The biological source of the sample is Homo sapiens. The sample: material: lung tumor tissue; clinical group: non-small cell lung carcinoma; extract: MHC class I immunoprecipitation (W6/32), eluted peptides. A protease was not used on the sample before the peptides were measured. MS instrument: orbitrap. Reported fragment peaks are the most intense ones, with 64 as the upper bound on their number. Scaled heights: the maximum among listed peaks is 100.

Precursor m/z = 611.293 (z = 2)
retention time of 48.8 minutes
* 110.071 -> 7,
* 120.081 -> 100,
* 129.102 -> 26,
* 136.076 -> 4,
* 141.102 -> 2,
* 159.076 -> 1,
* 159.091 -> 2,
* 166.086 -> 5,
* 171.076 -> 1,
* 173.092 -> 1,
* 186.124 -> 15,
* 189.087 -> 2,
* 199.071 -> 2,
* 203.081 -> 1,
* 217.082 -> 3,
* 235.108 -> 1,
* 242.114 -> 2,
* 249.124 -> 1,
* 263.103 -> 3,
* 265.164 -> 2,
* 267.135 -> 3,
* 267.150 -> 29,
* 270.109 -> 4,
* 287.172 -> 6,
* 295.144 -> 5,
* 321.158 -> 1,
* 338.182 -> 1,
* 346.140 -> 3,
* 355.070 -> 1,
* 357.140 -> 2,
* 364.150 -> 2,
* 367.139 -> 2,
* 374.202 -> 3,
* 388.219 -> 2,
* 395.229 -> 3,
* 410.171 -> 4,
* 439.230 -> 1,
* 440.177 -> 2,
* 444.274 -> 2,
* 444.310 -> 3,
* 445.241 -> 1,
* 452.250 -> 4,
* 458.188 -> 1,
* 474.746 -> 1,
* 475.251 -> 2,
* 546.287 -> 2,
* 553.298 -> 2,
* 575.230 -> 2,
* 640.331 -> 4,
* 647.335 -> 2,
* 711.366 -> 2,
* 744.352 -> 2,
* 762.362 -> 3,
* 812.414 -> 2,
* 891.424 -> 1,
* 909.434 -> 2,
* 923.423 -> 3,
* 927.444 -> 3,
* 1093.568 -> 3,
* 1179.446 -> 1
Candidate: FFDTASTGKTF
Conf.: secure, 99%
Mods: none
Elemental formula: C57H80N12O18
Intensity explained: 70%
Organism: Homo sapiens
Fragment ions:
y1	166.086
y2	267.135
y3	395.229
y4	452.250
y5	553.298
y6	640.331
y7	711.366
y8	812.414
y9	927.444
b2	295.144
b3	410.171
y2-H2O	249.124
y9-H2O	909.434
a2	267.150
int. AS	159.076
int. ST-H2O	171.076
int. TA	173.092
int. GK	186.124
int. ST	189.087
int. DT-H2O	199.071
int. DT	217.082
int. FD-CO	235.108
int. FD	263.103
int. TGK	287.172
int. FDT-H2O	346.140
int. FDT	364.150
int. STGK	374.202
int. TGKT	388.219
imm. F	120.081